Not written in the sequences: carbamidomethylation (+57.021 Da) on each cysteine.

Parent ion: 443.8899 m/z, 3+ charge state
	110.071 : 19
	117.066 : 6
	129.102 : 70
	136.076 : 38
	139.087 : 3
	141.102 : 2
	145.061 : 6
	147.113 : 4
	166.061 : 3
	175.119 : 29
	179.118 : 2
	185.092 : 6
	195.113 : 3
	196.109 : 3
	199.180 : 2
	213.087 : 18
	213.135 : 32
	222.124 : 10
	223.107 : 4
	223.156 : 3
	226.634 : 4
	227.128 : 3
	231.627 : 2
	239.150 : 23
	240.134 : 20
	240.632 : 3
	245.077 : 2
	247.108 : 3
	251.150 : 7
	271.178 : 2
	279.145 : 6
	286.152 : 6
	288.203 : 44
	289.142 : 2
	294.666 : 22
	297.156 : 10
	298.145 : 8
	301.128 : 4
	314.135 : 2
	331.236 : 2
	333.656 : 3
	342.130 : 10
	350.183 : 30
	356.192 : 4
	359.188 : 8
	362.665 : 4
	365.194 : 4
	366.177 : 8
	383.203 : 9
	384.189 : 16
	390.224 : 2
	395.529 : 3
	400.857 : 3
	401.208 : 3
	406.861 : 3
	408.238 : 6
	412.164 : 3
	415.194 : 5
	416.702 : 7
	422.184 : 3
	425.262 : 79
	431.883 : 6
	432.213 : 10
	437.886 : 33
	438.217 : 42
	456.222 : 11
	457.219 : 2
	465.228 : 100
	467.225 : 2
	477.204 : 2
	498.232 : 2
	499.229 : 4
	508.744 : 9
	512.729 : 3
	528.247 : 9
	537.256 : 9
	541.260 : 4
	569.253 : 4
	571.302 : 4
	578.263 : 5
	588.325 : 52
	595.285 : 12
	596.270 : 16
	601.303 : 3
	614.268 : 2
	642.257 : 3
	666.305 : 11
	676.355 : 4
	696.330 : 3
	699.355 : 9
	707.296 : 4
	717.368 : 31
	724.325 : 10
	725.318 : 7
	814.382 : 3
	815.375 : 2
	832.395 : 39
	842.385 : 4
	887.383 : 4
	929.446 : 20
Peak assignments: y7++ 465.228; y3 425.262; y4 588.325; y2 288.203; prec-NH3+++ 438.217; y6 832.395; immonium Y 136.076; prec-H2O+++ 437.886; y3++ 213.135; y5 717.368; y5-H2O++ 350.183; y1 175.119; b2-H2O 239.150; y4++ 294.666; y7 929.446; b2-NH3 240.134; immonium H 110.071; int. PD 213.087; b6-NH3 596.270; b4-NH3 384.189; b6-H2O 595.285; y7-H2O++ 456.222; b7-H2O 724.325; int. PDE 342.130; b3-NH3 297.156; y8++ 508.744; y9-H2O++ 528.247; b4-H2O 383.203; y5-H2O 699.355; y9++ 537.256; y5++ 359.188; b6-H2O++ 298.145; int. HL 251.150; y6++ 416.702; int. SP 185.092; y4-NH3++ 286.152; int. GS-CO 117.066; int. GS 145.061; y3-NH3 408.238; b8-H2O 887.383; y4-NH3 571.302; int. YH 301.128; b7-H2O++ 362.665; int. HL-CO 223.156; y10++ 601.303; y6-H2O 814.382; b9-H2O++ 512.729; b5-H2O++ 240.632; y2-NH3 271.178; int. DE 245.077; y6-NH3 815.375
Possible peptides:
* QKGSPDEYHLR [0.99]
PTMs: none | Precursor mass error: +0.4 ppm | Residues whose order the peaks leave open: none

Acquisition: The fragments were produced by HCD. No biological sample was used; the peptides were synthesised.